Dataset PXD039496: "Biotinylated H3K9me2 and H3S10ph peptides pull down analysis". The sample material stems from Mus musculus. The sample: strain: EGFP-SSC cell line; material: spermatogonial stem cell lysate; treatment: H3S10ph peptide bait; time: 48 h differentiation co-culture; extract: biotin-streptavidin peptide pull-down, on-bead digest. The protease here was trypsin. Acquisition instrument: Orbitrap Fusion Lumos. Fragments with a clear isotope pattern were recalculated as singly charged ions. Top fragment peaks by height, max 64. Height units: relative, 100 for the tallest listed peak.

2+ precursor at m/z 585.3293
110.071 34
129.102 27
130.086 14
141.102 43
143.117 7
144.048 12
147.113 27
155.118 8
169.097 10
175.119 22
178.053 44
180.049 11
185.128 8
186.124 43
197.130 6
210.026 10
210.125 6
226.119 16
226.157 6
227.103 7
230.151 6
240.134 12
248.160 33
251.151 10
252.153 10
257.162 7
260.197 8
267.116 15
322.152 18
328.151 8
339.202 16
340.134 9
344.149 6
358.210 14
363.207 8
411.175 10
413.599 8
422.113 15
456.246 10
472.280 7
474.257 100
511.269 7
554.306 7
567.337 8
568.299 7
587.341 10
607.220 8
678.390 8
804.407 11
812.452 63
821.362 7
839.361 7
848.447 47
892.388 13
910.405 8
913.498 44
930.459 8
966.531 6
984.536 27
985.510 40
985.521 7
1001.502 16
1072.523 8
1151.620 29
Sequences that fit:
  (cam)-KATPQIPETK (confidence 0.85)
PTMs: carbamidomethylation on the N-terminus
Chemical formula: C51H88N14O17
Calculated monoisotopic mass: 1168.6452 Da
Error: -1.0 ppm
Share of listed intensity explained: 44%
Bond coverage: 7 of 9
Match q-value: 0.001
Protein: Myb-binding protein 1A (Mybbp1a, Q7TPV4)
Protein's organism: Mus musculus
Residues the ladder does not order: P4-Q5, P7-E8
Annotation:
110.071 34 ?
129.102 27 y1-18
130.086 14 y1-17
141.102 43 ?
143.117 7 ?
144.048 12 ?
147.113 27 y1
155.118 8 ?
169.097 10 ?
175.119 22 ?
178.053 44 ?
180.049 11 ?
185.128 8 ?
186.124 43 b1
197.130 6 ?
210.026 10 ?
210.125 6 ?
226.119 16 ?
226.157 6 ?
227.103 7 ?
230.151 6 y2-18
240.134 12 b2-17
248.160 33 y2
251.151 10 ?
252.153 10 ?
257.162 7 b2
260.197 8 ?
267.116 15 ?
322.152 18 ?
328.151 8 int. PET
339.202 16 int. PQI
340.134 9 ?
344.149 6 ?
358.210 14 b3
363.207 8 ?
411.175 10 ?
413.599 8 ?
422.113 15 ?
456.246 10 y4-18
472.280 7 ?
474.257 100 y4
511.269 7 ?
554.306 7 ?
567.337 8 ?
568.299 7 ?
587.341 10 y5
607.220 8 ?
678.390 8 b6-18
804.407 11 ?
812.452 63 y7
821.362 7 ?
839.361 7 ?
848.447 47 ?
892.388 13 ?
910.405 8 ?
913.498 44 y8
930.459 8 ?
966.531 6 y9-18
984.536 27 y9
985.510 40 ?
985.521 7 ?
1001.502 16 ?
1072.523 8 ?
1151.620 29 ?